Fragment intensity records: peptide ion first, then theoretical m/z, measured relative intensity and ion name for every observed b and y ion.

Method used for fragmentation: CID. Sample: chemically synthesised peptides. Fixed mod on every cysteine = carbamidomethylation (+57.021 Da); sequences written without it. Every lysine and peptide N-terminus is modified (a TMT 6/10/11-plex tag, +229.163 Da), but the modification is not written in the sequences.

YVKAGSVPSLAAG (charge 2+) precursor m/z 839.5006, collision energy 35
Masse 766.466 Int. 100 (b11²⁺)
Masse 801.985 Int. 71 (b12²⁺)
Masse 730.948 Int. 51 (b10²⁺)
Masse 582.363 Int. 40 (b7²⁺)
Masse 1163.719 Int. 38 (b7)
Masse 674.405 Int. 28 (b9²⁺)
Masse 532.829 Int. 15 (b6²⁺)
Masse 515.282 Int. 11 (y6)
Masse 1064.651 Int. 8 (b6)
Masse 920.597 Int. 4 (b4)
Masse 849.560 Int. 3 (b3)
Masse 393.234 Int. 2 (b1)
Masse 492.302 Int. 2 (b2)
Masse 630.889 Int. 2 (b8²⁺)
Masse 977.618 Int. 2 (b5)
Masse 1186.699 Int. 2 (y11)
Masse 614.351 Int. 1 (y7)
Masse 1285.768 Int. 1 (y12)

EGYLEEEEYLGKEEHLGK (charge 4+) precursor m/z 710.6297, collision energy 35
Masse 678.406 Int. 100 (y8²⁺)
Masse 433.297 Int. 51 (y2)
Masse 765.379 Int. 49 (b15³⁺)
Masse 1079.509 Int. 44 (b7)
Masse 546.381 Int. 39 (y3)
Masse 803.074 Int. 39 (b16³⁺)
Masse 734.948 Int. 38 (y9²⁺)
Masse 816.480 Int. 31 (y10²⁺)
Masse 821.424 Int. 28 (b5)
Masse 950.467 Int. 25 (b6)
Masse 683.440 Int. 22 (y4)
Masse 822.081 Int. 22 (b17³⁺)
Masse 692.382 Int. 21 (b4)
Masse 1208.552 Int. 20 (b8)
Masse 1014.514 Int. 17 (b13²⁺)
Masse 544.656 Int. 16 (y10³⁺)
Masse 673.698 Int. 15 (y13³⁺)
Masse 881.001 Int. 15 (y11²⁺)
Masse 376.276 Int. 12 (y1)
Masse 579.298 Int. 11 (b3)
Masse 649.895 Int. 11 (y7²⁺)
Masse 490.301 Int. 8 (y9³⁺)
Masse 587.670 Int. 8 (y11³⁺)
Masse 630.684 Int. 8 (y12³⁺)
Masse 949.993 Int. 8 (b12²⁺)
Masse 945.522 Int. 7 (y12²⁺)
Masse 342.224 Int. 6 (y4²⁺)
Masse 406.745 Int. 6 (y5²⁺)
Masse 812.483 Int. 6 (y5)
Masse 1371.615 Int. 6 (b9)
Masse 452.606 Int. 5 (y8³⁺)
Masse 941.525 Int. 5 (y6)
Masse 754.407 Int. 4 (y15³⁺)
Masse 827.769 Int. 4 (y17³⁺)
Masse 471.266 Int. 3 (y6²⁺)
Masse 1010.044 Int. 3 (y13²⁺)
Masse 359.213 Int. 2 (b1)
Masse 416.234 Int. 2 (b2)
Masse 1074.565 Int. 2 (y14²⁺)
Masse 1147.565 Int. 2 (b15²⁺)
Masse 808.761 Int. 1 (y16³⁺)
Masse 1484.699 Int. 1 (b10)

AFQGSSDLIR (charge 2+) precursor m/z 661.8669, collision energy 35
Masse 922.447 Int. 100 (b7)
Masse 401.287 Int. 63 (y3)
Masse 1022.527 Int. 23 (y9)
Masse 1035.531 Int. 22 (b8)
Masse 1148.615 Int. 19 (b9)
Masse 747.400 Int. 16 (y7)
Masse 301.207 Int. 14 (b1)
Masse 576.334 Int. 14 (b3)
Masse 448.276 Int. 12 (b2)
Masse 875.458 Int. 9 (y8)
Masse 633.356 Int. 8 (b4)
Masse 720.388 Int. 5 (b5)
Masse 288.203 Int. 3 (y2)
Masse 690.378 Int. 3 (y6)
Masse 807.420 Int. 3 (b6)
Masse 516.314 Int. 2 (y4)
Masse 603.346 Int. 2 (y5)
Masse 302.177 Int. 1 (y5²⁺)